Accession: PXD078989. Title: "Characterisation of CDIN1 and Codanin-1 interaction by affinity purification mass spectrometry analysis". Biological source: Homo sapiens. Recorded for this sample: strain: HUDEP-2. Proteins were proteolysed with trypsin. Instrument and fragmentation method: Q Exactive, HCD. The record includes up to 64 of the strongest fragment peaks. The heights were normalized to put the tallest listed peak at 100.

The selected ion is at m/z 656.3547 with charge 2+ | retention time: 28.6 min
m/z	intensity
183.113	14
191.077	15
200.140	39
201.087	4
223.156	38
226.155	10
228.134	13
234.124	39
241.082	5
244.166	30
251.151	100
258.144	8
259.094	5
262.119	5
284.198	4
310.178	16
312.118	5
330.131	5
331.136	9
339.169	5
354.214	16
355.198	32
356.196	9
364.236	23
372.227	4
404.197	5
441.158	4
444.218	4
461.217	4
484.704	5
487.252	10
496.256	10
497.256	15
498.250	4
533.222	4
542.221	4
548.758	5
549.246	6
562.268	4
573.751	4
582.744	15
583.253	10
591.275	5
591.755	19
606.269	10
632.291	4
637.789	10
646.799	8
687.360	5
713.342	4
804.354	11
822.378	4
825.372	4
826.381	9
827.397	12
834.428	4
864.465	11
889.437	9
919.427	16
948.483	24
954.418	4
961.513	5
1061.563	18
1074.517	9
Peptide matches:
#1 IHINFSLDQPK (99%)
Mods: none; Explained intensity: 40%; Bond coverage: 6 of 10; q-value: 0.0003; Neutral mass: 1310.695 Da; Residues whose order the peaks leave open: I1-H2, F5-L7, P10-K11
Fragment ions:
y2	244.166
y3	372.227
y4	487.252
y7	834.428
y8	948.483
y9	1061.563
b2	251.151
b3	364.236
y2-H2O	226.155
y3-H2O	354.214
y3-NH3	355.198
a2	223.156